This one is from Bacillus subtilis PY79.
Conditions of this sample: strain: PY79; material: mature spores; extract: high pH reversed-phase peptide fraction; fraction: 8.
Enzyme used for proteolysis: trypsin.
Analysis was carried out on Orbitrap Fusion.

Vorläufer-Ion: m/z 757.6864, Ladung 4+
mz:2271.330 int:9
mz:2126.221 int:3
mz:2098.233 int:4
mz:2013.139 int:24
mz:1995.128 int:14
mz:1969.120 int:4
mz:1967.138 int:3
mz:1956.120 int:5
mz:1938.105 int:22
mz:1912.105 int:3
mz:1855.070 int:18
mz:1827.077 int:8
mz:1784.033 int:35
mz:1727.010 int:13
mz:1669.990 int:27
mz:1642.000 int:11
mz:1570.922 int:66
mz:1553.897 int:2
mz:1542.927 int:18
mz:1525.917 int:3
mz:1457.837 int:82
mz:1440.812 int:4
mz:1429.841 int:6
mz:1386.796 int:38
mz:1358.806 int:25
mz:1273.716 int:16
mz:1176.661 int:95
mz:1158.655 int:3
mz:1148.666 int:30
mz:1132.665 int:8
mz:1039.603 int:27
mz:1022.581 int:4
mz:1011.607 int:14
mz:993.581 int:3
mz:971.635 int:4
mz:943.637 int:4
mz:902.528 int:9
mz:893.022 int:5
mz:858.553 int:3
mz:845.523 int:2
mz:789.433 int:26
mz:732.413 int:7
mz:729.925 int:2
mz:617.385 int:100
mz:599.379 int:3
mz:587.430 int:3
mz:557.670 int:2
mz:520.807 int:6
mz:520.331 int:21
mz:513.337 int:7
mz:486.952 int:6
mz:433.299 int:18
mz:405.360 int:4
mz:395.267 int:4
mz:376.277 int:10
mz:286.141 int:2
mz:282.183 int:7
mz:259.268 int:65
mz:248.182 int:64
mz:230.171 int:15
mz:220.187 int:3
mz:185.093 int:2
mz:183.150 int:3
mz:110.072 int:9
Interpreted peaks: y(1) (376.277) | y(2) (433.299) | y(3) (520.331) | y(4) (617.385) | y(5) (732.413) | y(6) (789.433) | b(5) (845.523) | b(7) (1039.603) | b(8) (1176.661) | b(9) (1273.716) | b(10) (1386.796) | b(11) (1457.837) | b(12) (1570.922) | b(13) (1669.990) | b(14) (1727.010) | b(15) (1784.033) | b(16) (1855.070) | b(17) (1956.120) | b(18) (2013.139) | b(19) (2126.221) | b(21)^2 (1148.666) | y(4)-H2O (599.379) | b(7)-NH3 (1022.581) | b(8)-H2O (1158.655) | b(11)-NH3 (1440.812) | b(12)-NH3 (1553.897) | b(17)-H2O (1938.105) | b(18)-H2O (1995.128) | a(7) (1011.607) | a(10) (1358.806) | a(11) (1429.841) | a(12) (1542.927) | a(13) (1642.000) | a(16) (1827.077) | a(19) (2098.233) | internal-PS (185.093) | internal-PIA (282.183) | internal-IGD (286.141) | internal-PIAL (395.267) | immonium H (110.072) | whole tag (230.171)
Suggested sequence: [TMT6plex]-RFQLAGHHPIALVGGATGLIGDPSGK[TMT6plex]
Match probability: 99%
Formula: C131[13C]8H225N37[15N]2O36
Calculated mass: 3026.7184 Da
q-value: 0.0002
Order not fixed by the main ion series: R1-A5, G6-H7